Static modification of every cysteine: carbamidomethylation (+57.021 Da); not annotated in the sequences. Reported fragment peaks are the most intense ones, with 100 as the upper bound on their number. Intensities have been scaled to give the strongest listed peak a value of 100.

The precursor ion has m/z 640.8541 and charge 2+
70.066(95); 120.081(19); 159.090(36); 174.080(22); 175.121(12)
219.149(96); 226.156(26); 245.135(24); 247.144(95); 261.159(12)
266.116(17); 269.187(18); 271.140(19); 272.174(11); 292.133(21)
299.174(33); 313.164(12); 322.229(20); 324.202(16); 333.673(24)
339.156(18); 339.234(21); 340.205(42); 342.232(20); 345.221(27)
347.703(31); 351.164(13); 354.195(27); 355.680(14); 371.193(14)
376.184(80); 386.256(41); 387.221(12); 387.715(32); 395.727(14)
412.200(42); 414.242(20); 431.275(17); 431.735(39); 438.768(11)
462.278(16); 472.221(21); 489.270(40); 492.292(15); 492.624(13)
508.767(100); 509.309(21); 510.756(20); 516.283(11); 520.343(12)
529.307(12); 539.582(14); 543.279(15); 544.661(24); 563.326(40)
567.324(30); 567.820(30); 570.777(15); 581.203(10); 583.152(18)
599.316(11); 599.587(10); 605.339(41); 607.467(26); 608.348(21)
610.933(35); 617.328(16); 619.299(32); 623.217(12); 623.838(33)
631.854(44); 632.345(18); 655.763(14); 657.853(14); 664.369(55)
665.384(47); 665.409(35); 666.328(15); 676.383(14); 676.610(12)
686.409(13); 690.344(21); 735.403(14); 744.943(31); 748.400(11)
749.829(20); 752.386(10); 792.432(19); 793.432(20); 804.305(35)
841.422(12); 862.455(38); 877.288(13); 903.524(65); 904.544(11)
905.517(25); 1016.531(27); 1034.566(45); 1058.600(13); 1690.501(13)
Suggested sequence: FVELQTAFGLR [0.99]
PTMs: none | Elemental formula: C60H93N15O16 | Monoisotopic mass: 1279.6925 Da | Precursor mass error: +0.9 ppm | Share of listed intensity explained: 29% | Measured neutral mass: 1279.694 Da | Order taken from the database: G9-L10
Ions assigned: 219.15 a2 | 247.14 b2 | 376.18 b3 | 664.37 y6 | 1034.57 y9 | 631.85 precursor-H2O++ | 489.27 b4 | 563.33 y5 | 387.72 y7-H2O++ | 567.82 y10++ M+1 | 567.32 y10++ | 345.22 y3 | 905.52 y8 | 792.43 y7 | 120.08 immonium F | 632.35 precursor-NH3++ | 617.33 b5 | 492.29 y4 | 371.19 internal ELQ | 175.12 y1 | 599.32 b5-H2O

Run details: The sample is from Equus caballus. The sample: material: spermatozoa; method: reversed-phase UHPLC, positive ESI, Q-TOF, auto MS/MS, label-free. Proteolysis was carried out with trypsin. Fragmented using CID.